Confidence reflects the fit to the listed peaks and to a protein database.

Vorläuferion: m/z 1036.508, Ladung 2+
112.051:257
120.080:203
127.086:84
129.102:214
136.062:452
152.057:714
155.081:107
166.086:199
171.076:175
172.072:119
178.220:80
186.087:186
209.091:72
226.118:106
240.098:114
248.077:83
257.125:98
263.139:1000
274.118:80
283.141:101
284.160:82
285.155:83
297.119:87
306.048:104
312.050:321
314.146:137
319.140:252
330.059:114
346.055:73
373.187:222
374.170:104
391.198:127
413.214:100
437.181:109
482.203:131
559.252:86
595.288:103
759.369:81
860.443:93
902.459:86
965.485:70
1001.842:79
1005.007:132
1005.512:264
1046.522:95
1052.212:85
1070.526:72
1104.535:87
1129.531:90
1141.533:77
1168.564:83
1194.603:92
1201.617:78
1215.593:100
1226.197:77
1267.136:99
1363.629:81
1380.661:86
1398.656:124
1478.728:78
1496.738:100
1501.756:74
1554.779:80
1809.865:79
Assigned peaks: y1 at 166.086, y2 at 263.139, y3 at 391.198, b2 at 172.072, b3 at 319.140, b4 at 482.203, b5 at 595.288, b14 at 1496.738, b17 at 1809.865, y3-18 at 373.187, y3-17 at 374.170, y5-17 at 559.252, b14-18 at 1478.728, int. VGQ at 285.155, int. GQQ at 314.146, int. VGQQ at 413.214, imm F at 120.080
Top candidate: GNFYINDKSTGSIVGQQPF (0.90)
Chemical formula: C93H138N24O30
Calculated mass: 2071.0011 Da
Intensity explained: 34%
Cleavages seen: 8 of 18
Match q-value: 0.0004
Precursor neutral mass: 2071.001 Da
Order not fixed by the main ion series: G1-N2, N6-V14, G15-Q16

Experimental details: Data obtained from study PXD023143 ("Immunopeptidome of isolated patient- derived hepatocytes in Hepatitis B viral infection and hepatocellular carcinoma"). The sample was taken from Homo sapiens. Recorded for this sample: extract: HLA-I bound peptides (immunoprecipitation). The peptides went into the measurement without being digested by a protease. Instrument: Orbitrap Fusion Lumos (fragmentation by HCD).